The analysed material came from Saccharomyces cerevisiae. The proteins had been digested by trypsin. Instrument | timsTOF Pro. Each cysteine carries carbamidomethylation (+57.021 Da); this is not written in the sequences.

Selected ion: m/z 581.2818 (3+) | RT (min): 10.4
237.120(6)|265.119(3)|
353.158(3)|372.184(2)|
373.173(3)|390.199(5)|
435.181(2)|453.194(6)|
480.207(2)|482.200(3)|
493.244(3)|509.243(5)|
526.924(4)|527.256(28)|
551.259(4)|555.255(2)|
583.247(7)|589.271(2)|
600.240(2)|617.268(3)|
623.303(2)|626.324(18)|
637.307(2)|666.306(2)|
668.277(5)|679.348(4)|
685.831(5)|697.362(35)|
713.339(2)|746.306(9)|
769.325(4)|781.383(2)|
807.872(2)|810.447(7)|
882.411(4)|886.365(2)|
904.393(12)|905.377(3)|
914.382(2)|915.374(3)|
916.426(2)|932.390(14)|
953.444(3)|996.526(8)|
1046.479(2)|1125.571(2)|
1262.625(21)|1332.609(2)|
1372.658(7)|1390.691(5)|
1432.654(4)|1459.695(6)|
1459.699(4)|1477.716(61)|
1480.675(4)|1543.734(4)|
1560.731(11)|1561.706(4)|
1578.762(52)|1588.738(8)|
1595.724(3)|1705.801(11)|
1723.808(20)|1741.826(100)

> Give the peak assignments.
390.199 is y_3, 527.256 is y_4, 626.324 is y_5, 697.362 is y_6, 810.447 is y_7, 996.526 is y_8, 1125.571 is y_9, 1262.625 is y_10, 1390.691 is y_11, 1477.716 is y_12, 493.244 is y_12³⁺, 1578.762 is y_13, 526.924 is y_13³⁺, 265.119 is b_2, 480.207 is b_4, 617.268 is b_5, 746.306 is b_6, 932.390 is b_7, 1595.724 is b_13, 372.184 is y_3-H2O, 373.173 is y_3-NH3, 509.243 is y_4-H2O, 679.348 is y_6-H2O, 623.303 is y_10-NH3²⁺, 1459.699 is y_12-H2O, 600.240 is b_5-NH3, 914.382 is b_7-H2O, 237.120 is a_2, 589.271 is a_5, 904.393 is a_7, 1741.826 is prec, 353.158 is int SQH, 482.200 is int SQHE

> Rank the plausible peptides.
YTSQHEWIAVHQDK
Confidence: secure, 99%